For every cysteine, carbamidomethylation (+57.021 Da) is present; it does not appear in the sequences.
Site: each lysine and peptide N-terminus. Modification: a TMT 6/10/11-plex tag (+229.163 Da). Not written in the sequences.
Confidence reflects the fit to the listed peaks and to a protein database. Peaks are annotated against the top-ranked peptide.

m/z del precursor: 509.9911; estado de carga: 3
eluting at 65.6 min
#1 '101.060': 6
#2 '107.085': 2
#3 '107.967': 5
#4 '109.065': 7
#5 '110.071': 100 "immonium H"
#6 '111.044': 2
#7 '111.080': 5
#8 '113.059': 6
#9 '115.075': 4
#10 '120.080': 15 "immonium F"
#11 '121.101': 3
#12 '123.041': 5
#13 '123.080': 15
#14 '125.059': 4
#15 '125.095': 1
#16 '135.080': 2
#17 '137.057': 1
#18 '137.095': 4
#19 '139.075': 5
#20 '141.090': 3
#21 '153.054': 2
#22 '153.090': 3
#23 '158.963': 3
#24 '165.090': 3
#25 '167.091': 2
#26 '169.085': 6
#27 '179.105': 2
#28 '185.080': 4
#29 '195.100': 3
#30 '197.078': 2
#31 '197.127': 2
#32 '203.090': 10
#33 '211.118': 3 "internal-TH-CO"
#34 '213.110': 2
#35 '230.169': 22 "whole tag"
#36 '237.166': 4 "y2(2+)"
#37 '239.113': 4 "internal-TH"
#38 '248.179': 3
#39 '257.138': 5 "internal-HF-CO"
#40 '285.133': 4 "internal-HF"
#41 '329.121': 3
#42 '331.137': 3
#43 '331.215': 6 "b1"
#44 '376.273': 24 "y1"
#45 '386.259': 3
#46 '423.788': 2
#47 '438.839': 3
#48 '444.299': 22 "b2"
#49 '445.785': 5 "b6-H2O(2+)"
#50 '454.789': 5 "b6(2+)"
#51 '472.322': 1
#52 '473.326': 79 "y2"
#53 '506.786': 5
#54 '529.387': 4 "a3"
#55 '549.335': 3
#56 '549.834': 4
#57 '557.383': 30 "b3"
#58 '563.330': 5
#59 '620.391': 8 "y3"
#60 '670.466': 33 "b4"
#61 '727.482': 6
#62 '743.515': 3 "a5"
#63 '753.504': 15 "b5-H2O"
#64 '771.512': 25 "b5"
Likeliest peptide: TLILTHFPK
Posterior probability: 99%
PTMs: only the fixed ones | Monoisotopic mass: 1526.9590 Da | Precursor error: -4.9 ppm | Share of listed intensity explained: 72% | Bonds covered: 8 of 8 | Neutral mass: 1526.951 Da | Residues whose order the peaks leave open: none

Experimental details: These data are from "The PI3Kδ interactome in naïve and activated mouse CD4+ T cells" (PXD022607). Species sampled: Mus musculus. Experimental condition: material: CD4+ T cell blasts; extract: streptavidin affinity purification; mixed: p110δ-AviTag vs control pull-down, unstimulated vs TCR-stimulated. The enzyme used for digestion was trypsin. Spectra were acquired by HCD fragmentation; the instrument was Q Exactive Plus.